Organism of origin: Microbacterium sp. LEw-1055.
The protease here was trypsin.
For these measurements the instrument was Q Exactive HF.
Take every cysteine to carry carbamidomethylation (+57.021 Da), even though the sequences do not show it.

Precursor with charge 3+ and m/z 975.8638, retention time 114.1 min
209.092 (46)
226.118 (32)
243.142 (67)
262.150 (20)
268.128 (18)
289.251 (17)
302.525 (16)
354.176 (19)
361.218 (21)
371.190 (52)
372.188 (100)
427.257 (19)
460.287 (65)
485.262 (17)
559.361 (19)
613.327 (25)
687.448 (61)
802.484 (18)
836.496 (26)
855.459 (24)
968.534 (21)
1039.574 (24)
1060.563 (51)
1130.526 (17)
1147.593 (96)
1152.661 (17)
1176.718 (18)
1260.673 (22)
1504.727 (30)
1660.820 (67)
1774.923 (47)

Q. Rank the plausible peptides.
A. NKELQEIIAILGVDELSEEDKVVVSR
Confidence in the match: 99%

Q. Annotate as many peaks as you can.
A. 226.118 b_2-NH3 | 243.142 b_2 | 262.150 y_2 | 354.176 b_3-H2O | 361.218 y_3 | 371.190 internal-ELQ | 372.188 b_3 | 427.257 internal-EIIA | 460.287 y_4 | 559.361 y_5 | 613.327 b_5 | 687.448 y_6 | 802.484 y_7 | 855.459 b_7 | 968.534 b_8 | 1039.574 b_9 | 1060.563 y_9 | 1147.593 y_10 | 1152.661 b_10 | 1260.673 y_11 | 1504.727 y_13 | 1660.820 y_15

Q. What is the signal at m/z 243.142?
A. m/z 243.142 is due to b_2, that is, the first 2 residues (NK), charge 1+.

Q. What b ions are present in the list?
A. b2, b3, b5, b7, b8, b9 and b10.

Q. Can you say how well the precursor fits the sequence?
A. Referenced to the computed m/z of 975.8642, the error is -0.4 ppm.

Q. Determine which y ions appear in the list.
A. y2, y3, y4, y5, y6, y7, y9, y10, y11, y13 and y15.